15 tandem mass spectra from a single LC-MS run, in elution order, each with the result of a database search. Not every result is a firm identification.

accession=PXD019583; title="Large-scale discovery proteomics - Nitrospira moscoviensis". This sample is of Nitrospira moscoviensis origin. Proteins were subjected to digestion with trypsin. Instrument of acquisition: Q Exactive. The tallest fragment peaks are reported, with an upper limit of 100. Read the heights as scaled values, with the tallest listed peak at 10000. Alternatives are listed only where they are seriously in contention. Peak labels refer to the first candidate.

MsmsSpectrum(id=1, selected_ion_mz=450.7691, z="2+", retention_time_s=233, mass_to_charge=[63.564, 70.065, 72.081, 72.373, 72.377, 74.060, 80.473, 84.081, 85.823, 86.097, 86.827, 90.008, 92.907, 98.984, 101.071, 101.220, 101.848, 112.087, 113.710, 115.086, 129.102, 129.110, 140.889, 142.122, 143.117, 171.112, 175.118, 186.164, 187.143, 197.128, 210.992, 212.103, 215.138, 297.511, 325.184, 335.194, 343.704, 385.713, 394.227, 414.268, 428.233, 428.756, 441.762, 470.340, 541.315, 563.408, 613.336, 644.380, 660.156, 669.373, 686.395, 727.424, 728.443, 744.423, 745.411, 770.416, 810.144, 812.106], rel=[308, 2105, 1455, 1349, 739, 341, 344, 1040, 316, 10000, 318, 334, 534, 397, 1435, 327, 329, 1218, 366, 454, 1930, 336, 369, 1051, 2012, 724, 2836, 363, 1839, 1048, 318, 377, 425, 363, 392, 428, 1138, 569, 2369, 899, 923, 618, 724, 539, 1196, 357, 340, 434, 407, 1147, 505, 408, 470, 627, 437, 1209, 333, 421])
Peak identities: none
First choice: none found
Observed mass: 899.524 Da

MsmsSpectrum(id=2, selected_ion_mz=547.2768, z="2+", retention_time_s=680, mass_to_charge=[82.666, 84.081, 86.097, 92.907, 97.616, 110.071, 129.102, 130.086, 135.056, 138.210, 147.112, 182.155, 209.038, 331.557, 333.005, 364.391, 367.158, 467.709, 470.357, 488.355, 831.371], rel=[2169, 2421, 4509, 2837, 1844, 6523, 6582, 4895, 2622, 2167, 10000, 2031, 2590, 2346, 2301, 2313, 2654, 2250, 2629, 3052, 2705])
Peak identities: none
First choice: unassigned
Observed mass: 1092.539 Da

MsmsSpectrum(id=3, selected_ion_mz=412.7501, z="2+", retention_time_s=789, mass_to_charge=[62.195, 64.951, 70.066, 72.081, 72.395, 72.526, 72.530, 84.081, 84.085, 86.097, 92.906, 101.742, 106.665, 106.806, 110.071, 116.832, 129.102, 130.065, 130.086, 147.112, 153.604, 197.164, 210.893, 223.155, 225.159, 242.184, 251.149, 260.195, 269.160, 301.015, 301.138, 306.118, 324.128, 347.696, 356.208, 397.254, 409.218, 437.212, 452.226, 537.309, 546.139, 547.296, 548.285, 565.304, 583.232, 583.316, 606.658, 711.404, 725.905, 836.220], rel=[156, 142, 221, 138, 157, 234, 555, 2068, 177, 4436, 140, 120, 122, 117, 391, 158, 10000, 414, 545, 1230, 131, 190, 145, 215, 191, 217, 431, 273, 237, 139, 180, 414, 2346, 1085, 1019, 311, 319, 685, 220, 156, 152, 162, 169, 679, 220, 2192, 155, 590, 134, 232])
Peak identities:
- y1, 147.112
- y2, 260.195
- b3, 324.128
- b4, 437.212
- b5, 565.304
- y1-H2O, 129.102
- y1-NH3, 130.086
- y2-H2O, 242.184
- b3-H2O, 306.118
- b5-H2O, 547.296
- b5-NH3, 548.285
- a4, 409.218
- a5, 537.309
- immonium K-NH3, 84.081
- immonium L/I, 86.097
- immonium H, 110.071
First choice: GEHIKIK (75%)
Observed mass: 823.486 Da

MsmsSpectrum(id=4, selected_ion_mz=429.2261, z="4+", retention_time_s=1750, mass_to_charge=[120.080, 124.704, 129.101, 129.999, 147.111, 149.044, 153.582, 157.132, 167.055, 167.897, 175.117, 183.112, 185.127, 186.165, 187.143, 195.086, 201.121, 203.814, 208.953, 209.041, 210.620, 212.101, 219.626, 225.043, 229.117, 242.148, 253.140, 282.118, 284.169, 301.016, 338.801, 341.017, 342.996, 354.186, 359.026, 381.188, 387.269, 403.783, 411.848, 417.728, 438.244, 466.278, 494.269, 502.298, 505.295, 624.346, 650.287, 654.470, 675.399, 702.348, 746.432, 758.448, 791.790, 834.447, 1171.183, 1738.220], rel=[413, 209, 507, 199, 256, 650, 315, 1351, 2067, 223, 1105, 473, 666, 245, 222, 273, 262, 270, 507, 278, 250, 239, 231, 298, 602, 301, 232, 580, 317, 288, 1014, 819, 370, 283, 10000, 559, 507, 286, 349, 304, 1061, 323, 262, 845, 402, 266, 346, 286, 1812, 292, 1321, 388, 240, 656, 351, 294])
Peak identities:
- y1, 147.111
- y2, 284.169
- y4, 438.244
- y4++, 219.626
- y8, 834.447
- y8++, 417.728
- b2, 229.117
- y1-H2O, 129.101
- a2, 201.121
First choice: LDGTLGSHVPPTTPGHK (90%)
Precursor error: -5.4 ppm
Source protein: Uncharacterized protein (NITMOv2_1109, A0A0K2G9C6)
Observed mass: 1712.875 Da
Residues the ladder does not order: L1-D2, G3-V9, P10-T13, P14-G15

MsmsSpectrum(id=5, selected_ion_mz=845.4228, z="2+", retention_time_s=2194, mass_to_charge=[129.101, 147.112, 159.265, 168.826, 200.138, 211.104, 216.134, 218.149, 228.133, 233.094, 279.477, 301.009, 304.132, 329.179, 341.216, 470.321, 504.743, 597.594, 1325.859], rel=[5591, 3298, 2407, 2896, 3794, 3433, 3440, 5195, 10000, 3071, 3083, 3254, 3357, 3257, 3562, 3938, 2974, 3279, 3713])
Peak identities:
- y1, 147.112
- y2, 218.149
- b2, 228.133
- b3, 341.216
- y1-H2O, 129.101
- y3-NH3, 329.179
- b2-NH3, 211.104
- a2, 200.138
First choice: LNLEEM[Oxidation]KNNLEQAK (90%)
Precursor error: -5.5 ppm
Source protein: Lipoprotein (NITMOv2_3178, A0A0K2GG27)
Observed mass: 1688.831 Da
Residues the ladder does not order: L1-N2, E4-Q12

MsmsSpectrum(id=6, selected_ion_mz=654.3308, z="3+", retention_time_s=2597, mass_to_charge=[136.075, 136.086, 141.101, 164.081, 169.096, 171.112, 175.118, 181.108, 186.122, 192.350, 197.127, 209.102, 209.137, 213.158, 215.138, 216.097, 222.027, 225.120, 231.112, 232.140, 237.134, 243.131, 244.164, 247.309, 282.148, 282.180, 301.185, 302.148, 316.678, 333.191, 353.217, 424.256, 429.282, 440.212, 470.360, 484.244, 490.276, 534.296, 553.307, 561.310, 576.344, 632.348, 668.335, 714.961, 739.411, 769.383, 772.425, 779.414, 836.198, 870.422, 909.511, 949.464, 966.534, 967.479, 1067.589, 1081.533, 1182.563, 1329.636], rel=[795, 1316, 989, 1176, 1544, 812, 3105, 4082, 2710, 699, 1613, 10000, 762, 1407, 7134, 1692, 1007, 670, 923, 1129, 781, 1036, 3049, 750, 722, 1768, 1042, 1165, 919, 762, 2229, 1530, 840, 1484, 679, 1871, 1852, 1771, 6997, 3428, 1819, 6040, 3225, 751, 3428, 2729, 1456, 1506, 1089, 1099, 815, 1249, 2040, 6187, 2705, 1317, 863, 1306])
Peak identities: none
First choice: no peptide assigned
Observed mass: 1959.971 Da

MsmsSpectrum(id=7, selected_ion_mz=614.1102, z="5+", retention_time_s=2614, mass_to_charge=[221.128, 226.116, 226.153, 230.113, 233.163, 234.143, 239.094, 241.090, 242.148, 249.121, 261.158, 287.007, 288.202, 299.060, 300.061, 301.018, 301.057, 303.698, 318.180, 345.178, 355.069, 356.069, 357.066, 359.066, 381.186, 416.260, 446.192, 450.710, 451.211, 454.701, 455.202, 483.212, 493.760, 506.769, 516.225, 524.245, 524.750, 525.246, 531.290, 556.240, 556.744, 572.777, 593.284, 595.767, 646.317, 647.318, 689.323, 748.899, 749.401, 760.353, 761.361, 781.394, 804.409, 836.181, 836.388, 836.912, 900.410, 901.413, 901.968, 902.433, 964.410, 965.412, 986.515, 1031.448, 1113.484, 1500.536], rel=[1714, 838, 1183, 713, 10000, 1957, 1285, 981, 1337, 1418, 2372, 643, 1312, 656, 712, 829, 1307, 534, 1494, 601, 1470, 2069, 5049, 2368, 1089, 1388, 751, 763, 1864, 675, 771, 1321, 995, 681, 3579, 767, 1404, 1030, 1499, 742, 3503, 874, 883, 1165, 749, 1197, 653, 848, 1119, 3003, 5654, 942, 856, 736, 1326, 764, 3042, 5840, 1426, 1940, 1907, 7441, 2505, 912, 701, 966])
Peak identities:
- y2, 234.143
- y5, 593.284
- y7, 761.361
- y7++, 381.186
- y9, 986.515
- y9++, 493.760
- b2, 249.121
- b7, 836.388
- y3-H2O, 345.178
- y6-H2O, 646.317
- b6-H2O, 689.323
- b9-H2O++, 524.245
- a2, 221.128
First choice: FTDKQSETQTVLQM[Oxidation]ADLKPKPATEESK (60%)
Observed mass: 3065.515 Da
Another precursor seems to contribute: LFGM[Oxidation]NDDQIR (2+, m/z 612.78): b2 261.158, y2 288.202, b3 318.180, y3 416.260, y4 531.290, y6 760.353, y8 964.410

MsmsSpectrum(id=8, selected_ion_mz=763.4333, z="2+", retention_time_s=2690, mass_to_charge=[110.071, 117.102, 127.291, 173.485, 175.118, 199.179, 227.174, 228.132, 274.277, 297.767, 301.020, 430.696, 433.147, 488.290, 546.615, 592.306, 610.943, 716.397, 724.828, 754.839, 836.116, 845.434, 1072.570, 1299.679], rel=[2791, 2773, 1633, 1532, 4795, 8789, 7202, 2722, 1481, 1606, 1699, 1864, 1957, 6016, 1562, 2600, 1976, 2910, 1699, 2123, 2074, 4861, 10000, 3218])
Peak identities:
- y1, 175.118
- y4, 488.290
- y6, 716.397
- y7, 845.434
- y10, 1072.570
- y12, 1299.679
- b2, 227.174
- y11-NH3++, 592.306
- a2, 199.179
- internal VQ, 228.132
First choice: LIVQGGIELDGQKR (90%)
Precursor error: -6.8 ppm
Source protein: Tyrosine--tRNA ligase (tyrS, A0A0K2GCB0)
Observed mass: 1524.852 Da
Residues the ladder does not order: V3-Q4, G5-I7, L9-D10, G11-K13

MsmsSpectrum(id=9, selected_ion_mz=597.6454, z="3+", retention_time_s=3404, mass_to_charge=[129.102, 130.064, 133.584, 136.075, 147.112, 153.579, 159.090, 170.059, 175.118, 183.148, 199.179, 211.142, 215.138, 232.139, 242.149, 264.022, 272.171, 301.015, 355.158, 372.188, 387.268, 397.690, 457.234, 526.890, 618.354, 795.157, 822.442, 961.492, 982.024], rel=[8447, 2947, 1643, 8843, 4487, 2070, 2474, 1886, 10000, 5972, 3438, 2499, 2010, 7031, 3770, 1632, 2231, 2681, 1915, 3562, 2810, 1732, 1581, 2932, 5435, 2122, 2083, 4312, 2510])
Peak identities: none
First choice: no peptide assigned
Observed mass: 1789.914 Da

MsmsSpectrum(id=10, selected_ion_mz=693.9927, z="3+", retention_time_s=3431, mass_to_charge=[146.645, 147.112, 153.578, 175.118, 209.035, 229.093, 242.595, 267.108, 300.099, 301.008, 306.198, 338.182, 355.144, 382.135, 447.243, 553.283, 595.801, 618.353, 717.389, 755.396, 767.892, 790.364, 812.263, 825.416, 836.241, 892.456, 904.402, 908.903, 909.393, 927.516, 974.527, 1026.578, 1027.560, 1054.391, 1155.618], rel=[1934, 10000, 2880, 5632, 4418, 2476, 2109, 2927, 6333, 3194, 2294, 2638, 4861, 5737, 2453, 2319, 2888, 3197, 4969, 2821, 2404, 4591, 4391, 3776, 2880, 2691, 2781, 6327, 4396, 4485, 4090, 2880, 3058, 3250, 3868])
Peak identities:
- y1, 147.112
- y8, 927.516
- y9, 1026.578
- y10, 1155.618
- y14++, 825.416
- b3, 300.099
- b7, 812.263
- b9, 1054.391
- internal DEH, 382.135
First choice: [Gln->pyro-Glu]-QGMMDEHIEVGHRFPSVK (90%)
Precursor error: -5.0 ppm
Source protein: Chlorite dismutase (cld2, A0A0K2GDB5)
Observed mass: 2078.956 Da
Residues the ladder does not order: Q1-M3, D5-H7, G11-V17

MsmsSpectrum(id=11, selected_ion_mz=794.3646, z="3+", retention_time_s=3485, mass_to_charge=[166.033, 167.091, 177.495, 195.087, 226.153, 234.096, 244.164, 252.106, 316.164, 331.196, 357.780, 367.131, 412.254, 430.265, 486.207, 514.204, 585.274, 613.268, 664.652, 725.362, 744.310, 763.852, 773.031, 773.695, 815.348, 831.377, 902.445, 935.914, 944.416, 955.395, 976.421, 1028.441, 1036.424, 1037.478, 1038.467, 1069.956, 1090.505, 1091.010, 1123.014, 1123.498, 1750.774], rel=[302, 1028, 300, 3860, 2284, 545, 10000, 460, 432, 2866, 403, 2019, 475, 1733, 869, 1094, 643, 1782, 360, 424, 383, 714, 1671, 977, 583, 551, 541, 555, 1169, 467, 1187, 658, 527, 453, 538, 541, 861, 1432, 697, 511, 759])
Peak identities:
- y2, 244.164
- y3, 331.196
- y4, 430.265
- b2, 195.087
- b3, 252.106
- b4, 367.131
- b5, 514.204
- b6, 613.268
- b7, 744.310
- b8, 815.348
- b14++, 763.852
- b17++, 976.421
- y2-H2O, 226.153
- y4-H2O, 412.254
- y15-H2O, 1750.774
- b3-H2O, 234.096
- a2, 167.091
- a5, 486.207
- a6, 585.274
- parent-CH4SO+++, 773.031
First choice: HGGDFVMATPDRIEYM[Oxidation]DVSPK (98%)
Precursor error: -4.5 ppm
Source protein: DNA-directed RNA polymerase subunit beta (rpoB, A0A0K2GAJ6)
Observed mass: 2380.072 Da
Residues the ladder does not order: H1-G2, T9-E14, Y15-D17, P20-K21

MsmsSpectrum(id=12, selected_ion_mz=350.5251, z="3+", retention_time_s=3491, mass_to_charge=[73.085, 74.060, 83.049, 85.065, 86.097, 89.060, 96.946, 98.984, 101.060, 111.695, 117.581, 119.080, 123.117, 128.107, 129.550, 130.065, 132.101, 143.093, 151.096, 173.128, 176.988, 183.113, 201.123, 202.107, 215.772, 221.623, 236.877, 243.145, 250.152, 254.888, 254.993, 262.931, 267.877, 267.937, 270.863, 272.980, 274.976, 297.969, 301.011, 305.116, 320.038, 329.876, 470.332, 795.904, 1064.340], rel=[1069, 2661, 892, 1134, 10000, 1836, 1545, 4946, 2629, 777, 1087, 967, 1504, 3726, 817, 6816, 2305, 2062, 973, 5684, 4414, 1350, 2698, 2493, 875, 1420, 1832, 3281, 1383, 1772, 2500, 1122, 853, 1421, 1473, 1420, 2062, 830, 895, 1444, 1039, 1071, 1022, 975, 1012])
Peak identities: none
First choice: unidentified
Observed mass: 1048.553 Da

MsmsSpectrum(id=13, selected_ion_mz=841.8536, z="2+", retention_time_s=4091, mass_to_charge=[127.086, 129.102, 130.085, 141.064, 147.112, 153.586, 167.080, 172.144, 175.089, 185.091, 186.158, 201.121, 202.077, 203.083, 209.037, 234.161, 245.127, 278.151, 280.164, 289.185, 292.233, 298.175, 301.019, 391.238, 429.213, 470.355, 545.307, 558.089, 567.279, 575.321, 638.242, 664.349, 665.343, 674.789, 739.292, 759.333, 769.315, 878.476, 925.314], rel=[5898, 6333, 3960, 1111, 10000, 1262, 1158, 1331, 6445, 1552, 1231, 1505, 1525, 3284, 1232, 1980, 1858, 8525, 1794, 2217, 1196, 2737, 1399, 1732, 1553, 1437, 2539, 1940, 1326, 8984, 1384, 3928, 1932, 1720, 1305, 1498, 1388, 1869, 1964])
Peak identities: none
First choice: not identified
Observed mass: 1681.693 Da

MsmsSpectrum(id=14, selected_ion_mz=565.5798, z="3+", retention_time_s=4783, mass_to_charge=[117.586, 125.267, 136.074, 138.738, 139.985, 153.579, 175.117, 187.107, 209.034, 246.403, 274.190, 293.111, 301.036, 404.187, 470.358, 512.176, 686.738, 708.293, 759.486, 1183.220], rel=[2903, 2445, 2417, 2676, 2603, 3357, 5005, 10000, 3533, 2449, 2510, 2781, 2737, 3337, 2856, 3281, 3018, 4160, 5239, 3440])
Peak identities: none
First choice: no confident match
Observed mass: 1693.718 Da

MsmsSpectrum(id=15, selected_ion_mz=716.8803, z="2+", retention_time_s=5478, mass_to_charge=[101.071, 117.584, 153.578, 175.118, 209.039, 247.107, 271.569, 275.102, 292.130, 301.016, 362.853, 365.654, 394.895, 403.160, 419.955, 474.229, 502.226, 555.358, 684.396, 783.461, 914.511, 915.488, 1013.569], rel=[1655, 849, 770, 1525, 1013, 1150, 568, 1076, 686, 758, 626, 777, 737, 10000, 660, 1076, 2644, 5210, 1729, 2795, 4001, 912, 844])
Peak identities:
- y1, 175.118
- y5, 555.358
- y6, 684.396
- y7, 783.461
- y8, 914.511
- y9, 1013.569
- b2, 292.130
- b2-NH3, 275.102
- b3-NH3, 403.160
- b4-NH3, 502.226
- a1, 101.071
First choice: QYQVMVEPGLLR (99%)
Precursor error: -5.8 ppm
Source protein: Cation efflux system protein CzcA (czcA, A0A0K2GDU9)
Observed mass: 1431.746 Da
Residues the ladder does not order: Q1-Y2, P8-L11